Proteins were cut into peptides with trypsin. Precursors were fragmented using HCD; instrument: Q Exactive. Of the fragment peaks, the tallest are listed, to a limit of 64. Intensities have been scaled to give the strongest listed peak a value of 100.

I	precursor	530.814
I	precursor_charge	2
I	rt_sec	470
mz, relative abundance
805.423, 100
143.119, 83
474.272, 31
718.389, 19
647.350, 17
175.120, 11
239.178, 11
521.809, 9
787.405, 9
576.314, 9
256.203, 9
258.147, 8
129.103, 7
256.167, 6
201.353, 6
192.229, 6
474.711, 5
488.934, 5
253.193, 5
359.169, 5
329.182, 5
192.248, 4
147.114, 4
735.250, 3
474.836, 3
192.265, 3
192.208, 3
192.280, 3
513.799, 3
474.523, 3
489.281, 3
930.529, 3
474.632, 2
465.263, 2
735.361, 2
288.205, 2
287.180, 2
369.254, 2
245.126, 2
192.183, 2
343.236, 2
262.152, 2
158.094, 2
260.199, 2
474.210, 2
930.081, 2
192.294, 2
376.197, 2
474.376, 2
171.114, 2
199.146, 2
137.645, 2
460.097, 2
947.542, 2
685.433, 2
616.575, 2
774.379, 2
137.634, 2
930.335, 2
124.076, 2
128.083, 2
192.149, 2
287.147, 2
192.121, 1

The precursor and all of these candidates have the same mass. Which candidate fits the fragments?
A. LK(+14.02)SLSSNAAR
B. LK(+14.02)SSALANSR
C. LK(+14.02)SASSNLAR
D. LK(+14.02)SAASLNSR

D (LK(+14.02)SAASLNSR). b and y ions matched in the spectrum: 7 for A, 10 for B, 8 for C and 13 for D.

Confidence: fairly confident, 90%
Annotated peaks: 805.423 y8; 474.272 y9 2+; 718.389 y7; 647.350 y6; 175.120 y1; 239.178 b2-NH3; 521.809 parent-H2O 2+; 787.405 y8-H2O; 576.314 y5; 256.203 b2; 359.169 y3-NH3; 489.281 y4; 465.263 y9-H2O 2+; 245.126 y2-NH3; 343.236 b3; 262.152 y2; 158.094 y1-NH3; 376.197 y3; 947.542 y9; 685.433 b7